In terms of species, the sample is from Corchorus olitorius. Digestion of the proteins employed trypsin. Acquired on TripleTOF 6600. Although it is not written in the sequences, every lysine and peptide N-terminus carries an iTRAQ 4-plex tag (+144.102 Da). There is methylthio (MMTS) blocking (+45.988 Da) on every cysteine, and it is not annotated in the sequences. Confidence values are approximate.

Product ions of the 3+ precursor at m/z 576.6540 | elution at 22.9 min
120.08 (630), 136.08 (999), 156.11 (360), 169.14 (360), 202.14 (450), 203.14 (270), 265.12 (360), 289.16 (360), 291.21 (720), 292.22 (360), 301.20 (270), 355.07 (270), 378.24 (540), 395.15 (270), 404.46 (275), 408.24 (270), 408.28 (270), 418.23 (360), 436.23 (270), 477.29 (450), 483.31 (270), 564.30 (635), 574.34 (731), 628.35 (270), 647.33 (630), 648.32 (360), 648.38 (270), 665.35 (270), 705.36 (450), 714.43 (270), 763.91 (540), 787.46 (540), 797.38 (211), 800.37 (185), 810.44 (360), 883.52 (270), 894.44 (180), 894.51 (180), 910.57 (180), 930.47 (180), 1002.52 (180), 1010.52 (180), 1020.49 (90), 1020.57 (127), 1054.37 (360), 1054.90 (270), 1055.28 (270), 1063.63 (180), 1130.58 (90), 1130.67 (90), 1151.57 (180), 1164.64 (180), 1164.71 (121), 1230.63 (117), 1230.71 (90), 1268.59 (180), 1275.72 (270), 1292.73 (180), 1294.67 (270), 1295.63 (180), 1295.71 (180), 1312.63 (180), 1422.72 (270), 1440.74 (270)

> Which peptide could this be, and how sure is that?
1. GSFQTYLGRPWK [0.99]

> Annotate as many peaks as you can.
immonium F	120.08
immonium Y	136.08
b1	202.14
int(TY)	265.12
b2	289.16
y1	291.21
a3	408.24
b3-H2O	418.23
b3	436.23
y2	477.29
b4	564.30
y3	574.34
b5-H2O	647.33
b5-NH3	648.32
b5	665.35
y11^2	763.91
y5	787.46
y6-NH3	883.52
y7	1063.63
y8	1164.64
y9-NH3	1275.72
y9	1292.73
y10-NH3	1422.72

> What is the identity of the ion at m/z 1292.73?
What appears at m/z 1292.73 is y9, namely the last 9 residues (QTYLGRPWK), charge 1+.

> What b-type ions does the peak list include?
b1, b2, b3, b4 and b5.